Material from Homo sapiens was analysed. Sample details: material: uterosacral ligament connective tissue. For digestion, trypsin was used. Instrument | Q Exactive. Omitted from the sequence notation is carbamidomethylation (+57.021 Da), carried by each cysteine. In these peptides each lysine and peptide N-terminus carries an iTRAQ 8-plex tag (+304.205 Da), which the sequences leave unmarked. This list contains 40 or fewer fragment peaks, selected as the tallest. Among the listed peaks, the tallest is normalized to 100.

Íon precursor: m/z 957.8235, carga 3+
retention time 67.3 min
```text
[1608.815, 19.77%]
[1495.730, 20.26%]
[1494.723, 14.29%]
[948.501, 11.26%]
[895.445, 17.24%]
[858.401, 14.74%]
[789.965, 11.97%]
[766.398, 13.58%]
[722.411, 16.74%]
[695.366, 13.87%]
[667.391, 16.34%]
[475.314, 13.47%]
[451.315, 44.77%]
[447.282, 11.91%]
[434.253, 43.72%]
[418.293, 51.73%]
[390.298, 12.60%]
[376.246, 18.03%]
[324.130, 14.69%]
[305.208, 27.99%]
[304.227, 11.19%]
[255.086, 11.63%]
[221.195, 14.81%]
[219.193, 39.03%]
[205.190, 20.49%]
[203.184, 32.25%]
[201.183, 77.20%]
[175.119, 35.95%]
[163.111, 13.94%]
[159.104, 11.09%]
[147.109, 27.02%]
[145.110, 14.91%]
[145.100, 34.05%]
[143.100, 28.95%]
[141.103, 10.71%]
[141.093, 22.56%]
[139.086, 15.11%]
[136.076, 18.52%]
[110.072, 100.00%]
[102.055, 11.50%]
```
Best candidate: AAFQPEANPSHLTLNTALVESEDL
Certainty: 60%
Close rivals: none found
Neutral mass: 2870.449 Da
Fragment matches: 376.246 b1; 447.282 b2; 722.411 b4; 948.501 b6; 102.055 Imm-E; 110.072 Imm-H